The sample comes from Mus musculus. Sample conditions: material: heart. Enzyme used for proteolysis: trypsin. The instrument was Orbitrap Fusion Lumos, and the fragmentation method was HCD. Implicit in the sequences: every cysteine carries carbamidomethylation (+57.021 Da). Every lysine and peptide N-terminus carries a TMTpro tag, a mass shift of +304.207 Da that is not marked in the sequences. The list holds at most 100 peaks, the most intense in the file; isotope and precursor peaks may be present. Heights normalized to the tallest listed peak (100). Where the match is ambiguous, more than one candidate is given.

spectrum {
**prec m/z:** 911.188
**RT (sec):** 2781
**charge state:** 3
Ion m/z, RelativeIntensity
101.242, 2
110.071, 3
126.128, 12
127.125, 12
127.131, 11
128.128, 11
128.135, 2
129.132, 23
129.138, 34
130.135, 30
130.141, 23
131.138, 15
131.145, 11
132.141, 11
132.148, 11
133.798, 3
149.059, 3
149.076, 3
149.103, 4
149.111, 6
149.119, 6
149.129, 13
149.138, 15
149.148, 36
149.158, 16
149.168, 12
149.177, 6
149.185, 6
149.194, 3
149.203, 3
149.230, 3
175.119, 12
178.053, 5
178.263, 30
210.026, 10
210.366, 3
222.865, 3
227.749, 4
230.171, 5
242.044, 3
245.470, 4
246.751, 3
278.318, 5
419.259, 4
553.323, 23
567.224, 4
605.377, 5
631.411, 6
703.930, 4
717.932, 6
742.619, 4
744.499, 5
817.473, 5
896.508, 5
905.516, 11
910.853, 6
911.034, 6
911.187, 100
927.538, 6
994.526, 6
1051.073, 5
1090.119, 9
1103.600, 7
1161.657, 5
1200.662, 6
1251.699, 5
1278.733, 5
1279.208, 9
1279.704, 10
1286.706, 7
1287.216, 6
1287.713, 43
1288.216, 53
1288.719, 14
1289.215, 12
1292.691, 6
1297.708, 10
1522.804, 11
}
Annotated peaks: 175.119 y1 +R, 553.323 y4 +LQH, 1103.600 y9, 1200.662 y10 +P, 1297.708 y11 +P, 1522.804 y14 +PGA, 994.526 y18(2+), 1051.073 y19(2+) +L, 419.259 b1 +N, 631.411 b3 +LV, 744.499 b4 +L, 605.377 b8(2+), 717.932 b11(2+) +PGA, 927.538 b15(2+), 1090.119 b18(2+) +PLD, 1279.208 b21(2+) +LQH, 905.516 prec-NH3(3+), 911.187 prec(3+), 110.071 imm. H, 126.128 reporter ion, 127.125 reporter ion, 127.131 reporter ion, 128.128 reporter ion, 128.135 reporter ion, 129.132 reporter ion, 129.138 reporter ion, 130.135 reporter ion, 130.141 reporter ion, 131.138 reporter ion, 131.145 reporter ion, 132.141 reporter ion, 132.148 reporter ion, 1279.704 b21(2+) 13C
Putative peptide: NLVLHTARPGAPPPQPLDLQHR
Estimated probability: 0.90
Intensity explained: 53%; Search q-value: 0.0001; Source protein: Basement membrane-specific heparan sulfate proteoglycan core protein (Hspg2, Q05793); Neutral mass: 2730.542 Da; Stretches of unproven order: L2-V3, H5-R8, P9-A11, P14-Q15, P16-D18, L19-H21